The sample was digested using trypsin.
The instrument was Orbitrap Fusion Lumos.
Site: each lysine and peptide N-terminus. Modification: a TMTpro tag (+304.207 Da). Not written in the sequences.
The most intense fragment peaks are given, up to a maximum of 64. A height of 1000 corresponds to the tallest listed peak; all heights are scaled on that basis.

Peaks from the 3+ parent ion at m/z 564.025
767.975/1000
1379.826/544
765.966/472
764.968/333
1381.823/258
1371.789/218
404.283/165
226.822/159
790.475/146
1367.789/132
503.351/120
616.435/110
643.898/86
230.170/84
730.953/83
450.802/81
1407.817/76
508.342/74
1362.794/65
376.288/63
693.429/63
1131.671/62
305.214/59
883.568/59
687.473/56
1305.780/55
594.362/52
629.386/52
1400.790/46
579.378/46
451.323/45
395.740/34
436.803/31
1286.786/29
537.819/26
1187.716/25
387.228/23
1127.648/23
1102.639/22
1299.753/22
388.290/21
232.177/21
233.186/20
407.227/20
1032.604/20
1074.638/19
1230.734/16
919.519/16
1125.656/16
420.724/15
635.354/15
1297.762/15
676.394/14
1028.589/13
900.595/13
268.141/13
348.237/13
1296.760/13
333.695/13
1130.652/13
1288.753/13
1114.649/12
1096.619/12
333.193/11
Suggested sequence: VVIAGRPNAGK, 0.99
Molecular formula: C63[13C]14H134N18[15N]4O19
Calculated mass: 1689.0547 Da
Cleavages seen: 8 of 10
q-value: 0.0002
Observed mass: 1689.053 Da
Order not shown by the fragments: G5-R6, P7-N8
Ions assigned:
tag ion 305.214
a1 376.288
y5-NH3++ 387.228
y5++ 395.740
b1 404.283
b6++ 450.802
y1 451.323
b2 503.351
y2 508.342
y8++ 537.819
y3 579.378
y9++ 594.362
b3 616.435
y10++ 643.898
y4-NH3 676.394
b4 687.473
y5 790.475
b6-NH3 883.568
b6 900.595
y8 1074.638
y9 1187.716
y10 1286.786